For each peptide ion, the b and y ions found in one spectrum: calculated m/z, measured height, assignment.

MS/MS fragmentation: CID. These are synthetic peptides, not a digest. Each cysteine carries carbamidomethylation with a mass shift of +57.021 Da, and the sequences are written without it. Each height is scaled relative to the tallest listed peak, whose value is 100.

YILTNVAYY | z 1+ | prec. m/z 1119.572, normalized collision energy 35
345.1445 1 y2
390.2387 2 b3
416.1816 1 y3
491.2864 1 b4
515.2500 1 y4
605.3293 4 b5
629.2930 3 y5
704.3978 22 b6
730.3406 7 y6
775.4349 29 b7
843.4247 6 y7
938.4982 100 b8
956.5088 4 y8

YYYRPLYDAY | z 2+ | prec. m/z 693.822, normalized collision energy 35
253.1183 5 y2
327.1339 6 b2
368.1452 4 y3
372.1792 1 b5++
428.7213 1 b6++
449.2269 1 y7++
490.1973 2 b3
510.2529 1 b7++
531.2086 4 y4
567.7664 12 b8++
603.2849 100 b9++
612.2902 1 y9++
644.2926 1 y5
646.2984 17 b4
741.3454 13 y6
743.3511 1 b5
856.4352 12 b6
897.4465 5 y7
1019.4985 18 b7
1060.5098 15 y8
1134.5255 11 b8
1205.5626 16 b9
1223.5731 1 y9

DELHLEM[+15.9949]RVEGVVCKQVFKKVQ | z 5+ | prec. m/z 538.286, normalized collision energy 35
168.1164 1 y4+++
217.1392 32 y5+++
245.0768 43 b2
246.1448 7 y2
248.1135 2 b4++
250.1620 1 y6+++
325.2052 4 y5++
335.5466 1 y8+++
347.4992 1 b8+++
358.1609 7 b3
369.1768 2 b6++
374.2398 13 y3
380.5220 5 b9+++
388.8901 19 y9+++
421.9129 46 y10+++
423.5362 7 b10+++
438.7687 8 y7++
442.5433 4 b11+++
473.9429 33 y12+++
475.5661 9 b12+++
495.2198 34 b4
502.3347 60 y4
502.8162 60 y8++
508.5889 16 b13+++
516.9571 33 y13+++
570.2793 12 b9++
582.8315 67 y9++
604.6308 12 b15+++
608.3038 29 b5
632.3657 97 y10++
634.8006 19 b10++
647.3170 22 b16+++
649.4032 26 y5
651.0254 31 y16+++
663.3113 68 b11++
681.9000 17 y11++
694.0396 25 y17+++
710.4106 43 y12++
712.8456 100 b12++
729.3626 10 b18+++
731.7343 77 y18+++
737.3464 34 b6
748.4716 13 y6
762.3798 22 b13++
774.9319 6 y13++
777.4206 4 y19+++
814.7593 2 b20+++
815.1152 2 y20+++
824.4662 3 y14++
842.3951 8 b14++
847.7820 1 b21+++
876.5302 6 y7
884.3818 1 b7
902.5167 2 y15++
906.4426 6 b15++
970.4719 1 b16++
976.0344 1 y16++
1004.6251 1 y8
1040.4829 1 b8
1040.5558 1 y17++
1093.5403 1 b18++
1097.0978 1 y18++
1139.5514 1 b9
1157.5878 1 b19++
1165.6272 1 y19++
1268.5940 1 b10
1325.6155 1 b11
1424.6838 1 b12

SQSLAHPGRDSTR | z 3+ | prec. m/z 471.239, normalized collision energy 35
138.5870 1 y2++
175.1190 1 y1
182.1030 1 y3++
216.0979 11 b2
276.1666 1 y2
303.1299 2 b3
312.6586 1 b6++
317.6670 1 y5++
346.1777 1 y6++
363.1987 2 y3
394.7041 7 y7++
416.2140 1 b4
463.2336 9 y8++
467.7463 1 b9++
478.2256 1 y4
487.2511 1 b5
498.7521 9 y9++
525.2598 1 b10++
555.2941 20 y10++
568.7758 1 b11++
598.8102 100 y11++
619.2996 1 b12++
624.3100 3 b6
634.3267 1 y5
662.8395 1 y12++
721.3628 1 b7
788.4009 1 y7
996.4969 1 y9

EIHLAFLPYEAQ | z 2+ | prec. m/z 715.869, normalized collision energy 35
218.1135 2 y2
243.1339 2 b2
347.1561 2 y3
356.1949 1 b6++
380.1928 2 b3
461.2633 14 b8++
493.2769 5 b4
510.2195 2 y4
564.3140 8 b5
607.2722 71 y5
607.3162 71 b10++
642.8348 79 b11++
651.3481 100 y11++
711.3824 1 b6
720.3563 1 y6
824.4665 91 b7
867.4247 3 y7
921.5193 4 b8
938.4618 1 y8
1051.5459 1 y9
1084.5826 10 b9
1188.6047 1 y10
1213.6252 16 b10
1284.6624 15 b11
1301.6888 8 y11

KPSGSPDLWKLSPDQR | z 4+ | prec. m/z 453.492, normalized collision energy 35
152.0924 1 y2++
157.0972 1 b3++
175.1190 1 y1
185.6079 2 b4++
209.6059 2 y3++
226.1550 6 b2
229.1239 2 b5++
258.1323 100 y4++
277.6503 5 b6++
301.6483 11 y5++
303.1775 42 y2
313.1870 4 b3
335.1638 58 b7++
343.8541 18 y8+++
358.1903 4 y6++
366.1977 1 b10+++
370.2085 3 b4
381.5487 58 y9+++
403.8924 2 b11+++
418.2045 19 y3
419.8911 1 y10+++
422.2378 32 y7++
457.2405 18 b5
465.2540 2 b13+++
481.2527 1 y12+++
484.7455 6 b9++
500.2598 1 y13+++
503.5963 8 b14+++
529.2705 2 y14+++
546.2825 1 b15+++
548.7929 10 b10++
554.2933 1 b6
561.6214 5 y15+++
602.2892 7 y5
605.3350 21 b11++
629.3329 39 y10++
648.8510 91 b12++
669.3203 50 b7
677.8593 4 y11++
697.3774 1 b13++
715.3734 3 y6
721.3754 1 y12++
749.8860 1 y13++
754.8908 1 b14++
782.4043 6 b8
793.4021 1 y14++
843.4683 1 y7
968.4836 1 b9
1029.5476 1 y8
1096.5786 1 b10

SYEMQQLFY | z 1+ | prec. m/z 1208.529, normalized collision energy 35
380.1452 2 b3
442.2336 1 y3
511.1857 3 b4
570.2922 6 y4
639.2443 5 b5
698.3508 3 y5
767.3029 16 b6
829.3913 4 y6
880.3869 67 b7
958.4339 3 y7
1027.4553 100 b8

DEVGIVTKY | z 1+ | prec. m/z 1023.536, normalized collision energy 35
310.1761 11 y2
344.1452 18 b3
401.1667 54 b4
411.2238 47 y3
510.2922 76 y4
514.2507 94 b5
613.3192 69 b6
623.3763 11 y5
680.3978 50 y6
714.3668 77 b7
779.4662 100 y7
842.4618 40 b8
908.5088 96 y8

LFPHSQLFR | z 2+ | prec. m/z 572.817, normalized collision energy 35
175.1190 2 y1
248.1394 1 b4++
261.1598 5 b2
282.1686 1 y4++
322.1874 1 y2
355.6847 1 b6++
358.2125 1 b3
394.2141 3 y6++
412.2267 2 b7++
442.7405 100 y7++
485.7609 2 b8++
495.2714 2 b4
516.2747 7 y8++
563.3300 38 y4
582.3035 1 b5
650.3621 8 y5
710.3621 1 b6
787.4210 2 y6
823.4461 1 b7
884.4737 21 y7
970.5145 1 b8
1031.5421 1 y8